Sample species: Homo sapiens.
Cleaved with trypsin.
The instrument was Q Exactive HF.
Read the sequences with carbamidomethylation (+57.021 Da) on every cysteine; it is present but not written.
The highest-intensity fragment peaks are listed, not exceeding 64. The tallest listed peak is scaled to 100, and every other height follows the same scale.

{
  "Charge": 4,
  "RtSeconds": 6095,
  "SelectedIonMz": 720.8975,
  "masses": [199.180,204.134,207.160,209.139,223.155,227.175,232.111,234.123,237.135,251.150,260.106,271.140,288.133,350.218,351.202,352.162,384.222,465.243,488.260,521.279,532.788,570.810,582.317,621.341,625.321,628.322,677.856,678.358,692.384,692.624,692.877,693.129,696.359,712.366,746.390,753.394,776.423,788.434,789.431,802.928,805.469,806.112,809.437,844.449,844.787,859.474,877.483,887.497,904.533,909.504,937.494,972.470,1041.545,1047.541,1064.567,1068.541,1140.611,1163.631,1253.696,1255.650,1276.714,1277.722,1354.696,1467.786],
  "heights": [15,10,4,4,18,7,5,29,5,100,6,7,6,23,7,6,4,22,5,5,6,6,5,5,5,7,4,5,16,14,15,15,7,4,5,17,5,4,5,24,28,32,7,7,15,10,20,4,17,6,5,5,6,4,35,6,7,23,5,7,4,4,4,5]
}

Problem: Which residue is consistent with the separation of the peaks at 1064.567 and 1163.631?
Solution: With a residue mass of 99.068, valine (V) matches the gap of 99.064.

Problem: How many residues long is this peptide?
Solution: Number of residues: 25.

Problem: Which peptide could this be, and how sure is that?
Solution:
1) LHVDPENFRLLGNVLVCVLARNFGK [99%]

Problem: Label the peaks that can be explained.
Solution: 204.13 [y2], 351.20 [y3], 621.34 [y5], 692.38 [y6], 805.47 [y7], 904.53 [y8], 1064.57 [y9], 532.79 [y9 2+], 1163.63 [y10], 582.32 [y10 2+], 1276.71 [y11], 844.45 [y22 3+], 877.48 [y23 3+], 692.62 [y24 4+], 251.15 [b2], 350.22 [b3], 465.24 [b4], 753.39 [b13 2+], 802.93 [b14 2+], 859.47 [b15 2+], 806.11 [b21 3+], 788.43 [y7-NH3], 887.50 [y8-NH3], 1047.54 [y9-NH3], 223.16 [a2], 199.18 [LL-CO internal], 209.14 [HV-CO internal], 227.18 [LL internal], 232.11 [VC-CO internal], 237.14 [HV internal], 260.11 [VC internal], 271.14 [GNV internal], 352.16 [HVD internal], 384.22 [LGNV internal], 692.88 [y24 4+ iso1], 693.13 [y24 4+ iso2], 844.79 [y22 3+ iso1], 1277.72 [y11 iso1]